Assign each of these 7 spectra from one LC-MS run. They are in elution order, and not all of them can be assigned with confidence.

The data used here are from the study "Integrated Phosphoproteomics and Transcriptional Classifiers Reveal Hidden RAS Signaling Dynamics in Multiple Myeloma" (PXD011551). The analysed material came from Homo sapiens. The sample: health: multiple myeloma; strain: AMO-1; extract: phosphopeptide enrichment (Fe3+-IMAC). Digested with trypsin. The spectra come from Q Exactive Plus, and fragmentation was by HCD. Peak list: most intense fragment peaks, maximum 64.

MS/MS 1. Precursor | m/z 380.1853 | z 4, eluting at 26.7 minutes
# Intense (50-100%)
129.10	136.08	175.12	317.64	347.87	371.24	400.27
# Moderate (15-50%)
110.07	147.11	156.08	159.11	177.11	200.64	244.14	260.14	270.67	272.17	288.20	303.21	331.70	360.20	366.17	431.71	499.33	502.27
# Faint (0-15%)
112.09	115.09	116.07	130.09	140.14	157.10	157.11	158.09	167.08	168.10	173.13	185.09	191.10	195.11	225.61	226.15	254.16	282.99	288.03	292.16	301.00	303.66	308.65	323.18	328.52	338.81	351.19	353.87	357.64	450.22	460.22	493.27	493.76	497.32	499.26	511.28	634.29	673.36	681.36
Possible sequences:
#1 RSHS(ph)PSIDGTPKR - 0.95
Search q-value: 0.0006
Source protein: Poly(A) polymerase gamma (PAPOLG, Q9BWT3)
Precursor neutral mass: 1516.712 Da
Residues whose order the peaks leave open: R1-S2, S4-I7, D8-T10
Identified fragments: y1 +R 175.12; y2 +K 303.21; y3 +P 400.27; y3 2+ 200.64; y6 +DGT 673.36; b2 +RS 244.14; b3 2+ +H 191.10; y1-H2O 157.11; y1-NH3 158.09; y5-H2O 2+ 270.67; b4-H3PO4 450.22; b4-H3PO4 2+ 225.61; b6-H2O 2+ 357.64; b8-H3PO4 2+ 431.71; b9-H3PO4 2+ 460.22; imm(H) 110.07; imm(R-NH3) 112.09

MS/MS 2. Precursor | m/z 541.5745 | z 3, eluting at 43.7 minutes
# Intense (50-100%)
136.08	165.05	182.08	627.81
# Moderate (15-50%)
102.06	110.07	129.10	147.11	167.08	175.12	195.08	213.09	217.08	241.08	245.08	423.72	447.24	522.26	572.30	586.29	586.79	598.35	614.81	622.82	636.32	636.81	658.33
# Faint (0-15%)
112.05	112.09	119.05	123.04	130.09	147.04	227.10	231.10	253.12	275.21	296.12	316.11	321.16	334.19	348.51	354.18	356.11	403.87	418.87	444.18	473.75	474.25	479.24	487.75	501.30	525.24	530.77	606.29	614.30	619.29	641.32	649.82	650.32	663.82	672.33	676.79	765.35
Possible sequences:
#1 RGGYRQQQS(ph)QTAY - 0.99
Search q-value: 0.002
Precursor neutral mass: 1621.702 Da
Residues whose order the peaks leave open: R1-Q7, S9-T11
Identified fragments: y1 +Y 182.08; y2 +A 253.12; b7 2+ 423.72; b8 2+ +Q 487.75; b8-NH3 2+ 479.24; b9-H3PO4 2+ 522.26; b10-H3PO4 2+ 586.29; b11-H3PO4 2+ 636.81; b12-H3PO4 2+ 672.33; imm(R-NH3) 112.09; imm(Y) 136.08; b10-H3PO4 2+ isotope 586.79

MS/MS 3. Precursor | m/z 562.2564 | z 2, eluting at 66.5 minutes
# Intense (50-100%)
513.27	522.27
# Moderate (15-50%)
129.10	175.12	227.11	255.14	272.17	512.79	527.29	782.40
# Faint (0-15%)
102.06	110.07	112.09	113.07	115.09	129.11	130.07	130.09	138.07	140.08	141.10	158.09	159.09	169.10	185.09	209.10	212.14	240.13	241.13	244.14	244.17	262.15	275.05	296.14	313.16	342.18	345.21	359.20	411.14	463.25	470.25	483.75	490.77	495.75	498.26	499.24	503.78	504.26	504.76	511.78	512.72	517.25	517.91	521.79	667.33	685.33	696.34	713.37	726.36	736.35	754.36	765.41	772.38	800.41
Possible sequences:
#1 SRS(ph)WPASPR - 0.99
Source protein: Prostate tumor-overexpressed gene 1 protein (PTOV1, Q86YD1)
Precursor neutral mass: 1122.498 Da
Residues whose order the peaks leave open: S1-R2, P5-A6
Identified fragments: y1 +R 175.12; y2 +P 272.17; y3 +S 359.20; y5 +PA 527.29; y6 +W 713.37; b2 +SR 244.14; b3 +S(ph) 411.14; y1-NH3 158.09; y2-NH3 255.14; y3-NH3 342.18; y6-NH3 696.34; y7-H3PO4 782.40; b2-NH3 227.11; b3-H3PO4 313.16; b4-H3PO4 499.24; b6-H3PO4 667.33; b7-H3PO4 754.36; prec-H3PO4 2+ 513.27; int. PA-CO 141.10; int. PA 169.10; int. SP 185.09; imm(R-NH3) 112.09; imm(R) 129.11; imm(W) 159.09

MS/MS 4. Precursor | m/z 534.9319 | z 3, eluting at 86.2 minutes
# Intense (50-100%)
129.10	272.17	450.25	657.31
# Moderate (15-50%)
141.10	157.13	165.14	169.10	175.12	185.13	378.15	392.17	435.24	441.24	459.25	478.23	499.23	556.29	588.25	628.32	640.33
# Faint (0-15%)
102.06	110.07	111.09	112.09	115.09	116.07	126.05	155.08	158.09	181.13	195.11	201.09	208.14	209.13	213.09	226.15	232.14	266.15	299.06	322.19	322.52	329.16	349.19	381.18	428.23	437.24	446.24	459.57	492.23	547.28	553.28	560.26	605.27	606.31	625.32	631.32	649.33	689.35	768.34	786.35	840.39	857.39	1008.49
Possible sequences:
#1 KPPAPDPFARSS(ph)PR - 0.80
#2 KPPAPDPFARS(ph)SPR - 0.10
Too few site-determining ions to place the modification firmly.
Source protein: Rho-associated protein kinase 2 (ROCK2, O75116)
Precursor neutral mass: 1601.774 Da
Identified fragments for the leading candidate: y1 +R 175.12; y2 +P 272.17; y8 2+ 499.23; y10 2+ +PD 605.27; y13 3+ +PPA 492.23; b2 +KP 226.15; y1-NH3 158.09; y4-H3PO4 428.23; y8-H3PO4 2+ 450.25; y10-H3PO4 2+ 556.29; y12-H3PO4 2+ 640.33; b2-H2O 208.14; b2-NH3 209.13; int. PPA 266.15; int. PAPD 381.18; int. PPAPD 478.23; imm(R-NH3) 112.09

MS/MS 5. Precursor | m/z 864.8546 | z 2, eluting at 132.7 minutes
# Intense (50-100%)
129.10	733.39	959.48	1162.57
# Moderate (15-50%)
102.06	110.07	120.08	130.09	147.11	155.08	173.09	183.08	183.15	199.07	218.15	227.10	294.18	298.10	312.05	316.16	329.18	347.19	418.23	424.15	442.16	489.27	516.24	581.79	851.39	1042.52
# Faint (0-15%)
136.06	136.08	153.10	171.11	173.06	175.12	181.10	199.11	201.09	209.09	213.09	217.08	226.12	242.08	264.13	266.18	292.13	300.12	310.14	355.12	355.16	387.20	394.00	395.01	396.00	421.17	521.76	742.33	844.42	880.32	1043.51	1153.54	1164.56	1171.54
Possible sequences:
#1 EADGSET(ph)PEPFAAEAK - 0.98
Source protein: Staphylococcal nuclease domain-containing protein 1 (SND1, Q7KZF4)
Precursor neutral mass: 1727.695 Da
Residues whose order the peaks leave open: E1-A2, D3-T7, P8-E9, P10-F11
Identified fragments: y1 +K 147.11; y2 +A 218.15; y3 +E 347.19; y4 +A 418.23; y5 +A 489.27; y7 +PF 733.39; y9 +PE 959.48; b2 +EA 201.09; y1-H2O 129.10; y1-NH3 130.09; y3-H2O 329.18; y8-H2O 844.42; y10-H3PO4 1042.52; y10-H3PO4 2+ 521.76; b2-H2O 183.08; b3-H2O 298.10; b4-H2O 355.12; b5-H2O 442.16; a1 102.06; a2 173.09; int. DG 173.06; int. SE-H2O 199.07; int. PE-CO 199.11; int. PE-H2O 209.09; int. SE 217.08; int. PE 227.10; int. PFA 316.16; int. PFAA 387.20; int. PFAAE 516.24; imm(F) 120.08

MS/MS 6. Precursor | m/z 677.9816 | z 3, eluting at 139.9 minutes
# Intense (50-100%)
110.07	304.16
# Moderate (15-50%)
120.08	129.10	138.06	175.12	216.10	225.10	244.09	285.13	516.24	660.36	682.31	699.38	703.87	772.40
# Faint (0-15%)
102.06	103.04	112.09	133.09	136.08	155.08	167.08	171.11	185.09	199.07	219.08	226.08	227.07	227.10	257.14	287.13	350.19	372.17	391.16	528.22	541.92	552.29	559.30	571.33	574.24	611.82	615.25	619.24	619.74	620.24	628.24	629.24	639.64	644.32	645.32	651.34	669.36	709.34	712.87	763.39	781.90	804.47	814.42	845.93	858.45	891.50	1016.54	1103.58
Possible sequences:
#1 NEFHSPIGLTRPS(ph)PDER - 0.98
Source protein: Myocyte-specific enhancer factor 2C (MEF2C, Q06413)
Precursor neutral mass: 2030.923 Da
Residues whose order the peaks leave open: N1-E2, P6-S13, P14-D15
Identified fragments: y1 +R 175.12; y2 +E 304.16; y4 +PD 516.24; y12 2+ 709.34; b2 +NE 244.09; b3 +F 391.16; b4 +H 528.22; b5 +S 615.25; y2-NH3 287.13; y6-H3PO4 682.31; y11-H3PO4 2+ 611.82; y12-H3PO4 2+ 660.36; y13-H3PO4 2+ 703.87; y14-H3PO4 2+ 772.40; y15-H3PO4 2+ 845.93; b2-H2O 226.08; b2-NH3 227.07; a2 216.10; prec-H3PO4 3+ 645.32; int. SP-H2O 167.08; int. IG 171.11; int. SP 185.09; int. HS 225.10; int. FH-CO 257.14; int. FH 285.13; int. FHS 372.17; imm(E) 102.06; imm(H) 110.07; imm(R-NH3) 112.09; imm(F) 120.08

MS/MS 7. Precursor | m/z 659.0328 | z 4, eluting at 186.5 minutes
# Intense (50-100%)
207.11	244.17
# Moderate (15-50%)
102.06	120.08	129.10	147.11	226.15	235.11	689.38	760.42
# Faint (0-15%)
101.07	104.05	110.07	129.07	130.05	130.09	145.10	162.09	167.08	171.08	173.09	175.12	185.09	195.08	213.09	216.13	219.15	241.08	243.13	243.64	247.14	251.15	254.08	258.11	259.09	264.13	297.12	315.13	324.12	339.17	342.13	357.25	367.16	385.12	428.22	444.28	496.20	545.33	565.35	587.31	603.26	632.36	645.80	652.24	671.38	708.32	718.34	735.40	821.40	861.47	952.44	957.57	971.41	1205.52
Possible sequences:
#1 SFSKEELMS(ph)S(ph)DLEETAGSTSIPK - 0.98
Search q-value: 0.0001
Source protein: Nucleolar protein 56 (NOP56, O00567)
Precursor neutral mass: 2632.102 Da
Residues whose order the peaks leave open: S1-F2, S3-E6, S9-E14
Identified fragments: y1 +K 147.11; y2 +P 244.17; y3 +I 357.25; y4 +S 444.28; y5 +T 545.33; y6 +S 632.36; y7 +G 689.38; y8 +A 760.42; y9 +T 861.47; b2 +SF 235.11; b6 708.32; b7 +L 821.40; b8 +M 952.44; y1-H2O 129.10; y1-NH3 130.09; y2-H2O 226.15; y7-H2O 671.38; b11-H3PO4 2+ 652.24; a2 207.11; int. AG-CO 101.07; int. AG 129.07; int. TA-CO 145.10; int. TA 173.09; int. SK 216.13; int. EE-H2O 241.08; int. EL 243.13; int. EE 259.09; imm(E) 102.06; imm(M) 104.05; imm(F) 120.08